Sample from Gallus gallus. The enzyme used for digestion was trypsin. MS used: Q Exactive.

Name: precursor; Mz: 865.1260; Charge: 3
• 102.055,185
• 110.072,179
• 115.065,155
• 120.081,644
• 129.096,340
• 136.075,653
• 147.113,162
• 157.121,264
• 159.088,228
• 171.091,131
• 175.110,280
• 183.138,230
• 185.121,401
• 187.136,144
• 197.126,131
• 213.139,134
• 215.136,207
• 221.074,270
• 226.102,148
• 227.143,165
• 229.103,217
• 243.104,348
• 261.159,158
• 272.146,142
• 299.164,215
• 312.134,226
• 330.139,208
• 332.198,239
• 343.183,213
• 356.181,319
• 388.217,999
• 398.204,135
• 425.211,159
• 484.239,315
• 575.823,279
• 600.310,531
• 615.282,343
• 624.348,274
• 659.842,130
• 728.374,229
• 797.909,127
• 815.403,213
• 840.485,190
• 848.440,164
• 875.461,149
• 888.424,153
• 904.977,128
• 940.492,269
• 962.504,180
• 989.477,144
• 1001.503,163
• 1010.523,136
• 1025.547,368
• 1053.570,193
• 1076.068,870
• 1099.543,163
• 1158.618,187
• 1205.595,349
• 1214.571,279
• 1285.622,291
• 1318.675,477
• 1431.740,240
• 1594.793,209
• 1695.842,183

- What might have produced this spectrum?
    GGNTLTGLALTYILENSFKPEAGAR [very strong]

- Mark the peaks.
  1076.068 is y20 2+; 136.075 is imm(Y); 120.081 is imm(F); 600.310 is y6; 1318.675 is y12; 1025.547 is y19 2+; 1205.595 is y11; 940.492 is y17 2+; 1431.740 is y13; 312.134 is b4-H2O; 1594.793 is y14; 330.139 is b4; 102.055 is imm(E); 1695.842 is y15; 962.504 is y9; 848.440 is y15 2+; 425.211 is b5-H2O; 875.461 is y8; 659.842 is y12 2+; 904.977 is y16 2+; 797.909 is y14 2+